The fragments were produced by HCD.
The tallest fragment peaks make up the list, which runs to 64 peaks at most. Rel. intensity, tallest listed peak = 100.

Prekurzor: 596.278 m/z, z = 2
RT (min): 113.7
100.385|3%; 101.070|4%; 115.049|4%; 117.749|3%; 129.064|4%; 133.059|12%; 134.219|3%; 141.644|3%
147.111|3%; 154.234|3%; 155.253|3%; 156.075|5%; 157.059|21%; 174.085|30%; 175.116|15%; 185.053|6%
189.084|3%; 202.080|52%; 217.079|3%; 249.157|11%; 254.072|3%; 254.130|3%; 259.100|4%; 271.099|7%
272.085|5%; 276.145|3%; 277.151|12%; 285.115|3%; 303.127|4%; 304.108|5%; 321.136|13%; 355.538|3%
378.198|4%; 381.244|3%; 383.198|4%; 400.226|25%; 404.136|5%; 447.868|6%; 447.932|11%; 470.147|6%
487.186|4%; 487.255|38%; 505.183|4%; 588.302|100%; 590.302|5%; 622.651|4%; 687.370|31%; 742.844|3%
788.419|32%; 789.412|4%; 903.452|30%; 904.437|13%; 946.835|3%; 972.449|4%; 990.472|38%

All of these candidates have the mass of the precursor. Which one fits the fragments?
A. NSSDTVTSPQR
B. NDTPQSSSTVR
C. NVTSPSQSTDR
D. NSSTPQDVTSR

NSSDTVTSPQR, option A. Matched b and y ions: 11 for A, 1 for B, 1 for C and 4 for D.

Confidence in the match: confident
Peak identities:
101.07  imm. Q
174.09  a2
175.12  y1
185.05  b2-NH3
189.08  internal-TS
202.08  b2
217.08  internal-DT
271.10  b3-H2O
272.09  b3-NH3
304.11  internal-SDT
383.20  y3-NH3
400.23  y3
404.14  b4
487.26  y4
505.18  b5
588.30  y5
687.37  y6
788.42  y7
903.45  y8
990.47  y9